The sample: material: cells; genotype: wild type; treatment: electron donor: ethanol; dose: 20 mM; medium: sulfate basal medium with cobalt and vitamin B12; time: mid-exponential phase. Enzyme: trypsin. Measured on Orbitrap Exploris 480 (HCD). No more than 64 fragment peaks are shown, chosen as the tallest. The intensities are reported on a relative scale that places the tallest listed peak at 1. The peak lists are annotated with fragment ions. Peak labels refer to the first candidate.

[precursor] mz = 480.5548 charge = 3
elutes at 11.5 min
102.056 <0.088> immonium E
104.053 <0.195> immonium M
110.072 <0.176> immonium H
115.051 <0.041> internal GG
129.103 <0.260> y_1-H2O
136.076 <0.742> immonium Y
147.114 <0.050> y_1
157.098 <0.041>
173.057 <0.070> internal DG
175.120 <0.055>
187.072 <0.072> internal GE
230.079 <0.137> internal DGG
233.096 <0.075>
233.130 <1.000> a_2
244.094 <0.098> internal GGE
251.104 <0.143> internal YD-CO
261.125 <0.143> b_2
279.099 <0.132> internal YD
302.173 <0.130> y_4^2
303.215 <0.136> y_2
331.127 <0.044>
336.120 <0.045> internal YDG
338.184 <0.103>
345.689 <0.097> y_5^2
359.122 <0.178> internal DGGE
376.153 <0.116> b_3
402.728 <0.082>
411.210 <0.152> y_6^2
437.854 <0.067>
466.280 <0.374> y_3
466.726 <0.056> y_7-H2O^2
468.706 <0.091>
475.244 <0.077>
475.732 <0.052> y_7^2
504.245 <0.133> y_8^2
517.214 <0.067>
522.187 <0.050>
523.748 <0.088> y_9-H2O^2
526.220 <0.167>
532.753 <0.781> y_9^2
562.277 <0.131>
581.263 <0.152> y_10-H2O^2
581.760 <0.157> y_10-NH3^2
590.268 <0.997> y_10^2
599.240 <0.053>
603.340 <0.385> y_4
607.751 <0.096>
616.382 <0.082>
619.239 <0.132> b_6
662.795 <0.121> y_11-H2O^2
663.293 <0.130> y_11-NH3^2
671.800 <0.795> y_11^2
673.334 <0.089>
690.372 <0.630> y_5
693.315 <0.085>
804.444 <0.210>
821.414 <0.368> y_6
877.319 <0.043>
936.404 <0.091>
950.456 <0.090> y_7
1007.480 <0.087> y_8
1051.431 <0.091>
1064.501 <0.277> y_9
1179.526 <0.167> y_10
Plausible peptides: {"PYDGGEMSHYRK": "near certain"}
PTMs: none | Elemental formula: C62H90N18O20S | Error: +8.8 ppm | Backbone bonds with an ion: 11 of 11 | From protein: NADH:ubiquinone oxidoreductase (C3Y92_00840, A0A4V0YQC9) | Location: 129-140 | Specificity: one end was not made by the enzyme | Residues the ladder does not order: none